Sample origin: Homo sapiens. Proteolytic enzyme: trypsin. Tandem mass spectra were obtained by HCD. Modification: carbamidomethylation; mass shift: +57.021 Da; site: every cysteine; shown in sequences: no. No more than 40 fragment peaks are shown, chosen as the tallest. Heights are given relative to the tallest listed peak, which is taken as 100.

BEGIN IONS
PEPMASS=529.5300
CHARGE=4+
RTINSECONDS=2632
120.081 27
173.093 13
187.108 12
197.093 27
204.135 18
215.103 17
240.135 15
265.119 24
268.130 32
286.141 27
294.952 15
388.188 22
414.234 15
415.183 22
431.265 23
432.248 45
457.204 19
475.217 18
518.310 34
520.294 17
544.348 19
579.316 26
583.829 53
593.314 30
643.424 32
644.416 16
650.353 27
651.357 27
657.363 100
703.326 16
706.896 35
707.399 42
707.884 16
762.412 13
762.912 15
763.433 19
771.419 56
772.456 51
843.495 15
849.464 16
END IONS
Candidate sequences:
  VSGSSGVEVFMVYNRTRVK, 0.90
Elemental formula: C92H151N27O28S | Explained intensity: 48% | Protein: Protein-arginine deiminase type-1 (PADI1, Q9ULC6) | Protein positions: 42-60 | Neutral mass: 2114.091 Da
Fragment annotation: 657.363 y10++, 771.419 y12++, 583.829 y9++, 707.399 y11++ iso1, 706.896 y11++, 518.310 y8++, 268.130 internal GVE-H2O, 120.081 imm. F, 286.141 internal GVE, 457.204 b6-H2O+, 475.217 b6+, 849.464 y14++, 703.326 b8+, 762.912 y12-NH3++, 762.412 y12-H2O++, 187.108 b2+
Another precursor seems to contribute: EYLAFPTSK/2 at m/z 528.28, with 432.248 y4+, 579.316 y5+, 650.353 y6+, 763.433 y7+